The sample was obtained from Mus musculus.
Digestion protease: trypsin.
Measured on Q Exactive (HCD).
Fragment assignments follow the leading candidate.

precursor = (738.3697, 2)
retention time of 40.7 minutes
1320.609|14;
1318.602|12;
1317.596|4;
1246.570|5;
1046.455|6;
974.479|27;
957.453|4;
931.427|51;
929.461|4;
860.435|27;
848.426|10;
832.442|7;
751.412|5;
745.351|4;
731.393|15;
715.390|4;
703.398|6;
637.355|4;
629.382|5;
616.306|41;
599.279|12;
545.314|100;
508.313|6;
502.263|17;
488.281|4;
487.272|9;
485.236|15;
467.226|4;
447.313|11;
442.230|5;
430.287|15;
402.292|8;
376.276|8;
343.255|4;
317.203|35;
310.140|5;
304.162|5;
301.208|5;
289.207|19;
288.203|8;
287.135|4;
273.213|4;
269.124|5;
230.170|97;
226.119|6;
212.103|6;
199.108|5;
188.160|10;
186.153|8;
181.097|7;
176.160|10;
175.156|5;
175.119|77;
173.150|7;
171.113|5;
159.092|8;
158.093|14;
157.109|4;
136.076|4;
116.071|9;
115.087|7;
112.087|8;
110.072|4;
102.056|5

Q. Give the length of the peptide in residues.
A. Number of residues: 10.

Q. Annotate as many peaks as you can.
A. 102.06: immonium E, 112.09: immonium R-17, 157.11: y_1-18, 158.09: y_1-17, 159.09: immonium W, 171.11: internal-PT-28, 175.12: y_1, 181.10: internal-PT-18, 199.11: internal-PT, 212.10: internal-NP, 230.17: tag ion, 287.14: y_2-17, 289.21: a_1, 304.16: y_2, 317.20: b_1, 402.29: a_2, 430.29: b_2, 485.24: y_4-17, 502.26: y_4, 545.31: b_3, 599.28: y_5-17, 616.31: y_5, 703.40: a_4, 731.39: b_4, 745.35: y_6, 832.44: a_5, 860.44: b_5, 931.43: y_7, 957.45: b_6-17, 974.48: b_6, 1046.46: y_8

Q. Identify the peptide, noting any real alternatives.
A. [+229.1629]-SLDWENPTER (0.99)

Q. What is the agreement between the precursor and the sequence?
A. We calculate m/z 738.3700, so the error is -0.5 ppm.

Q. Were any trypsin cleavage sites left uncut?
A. None.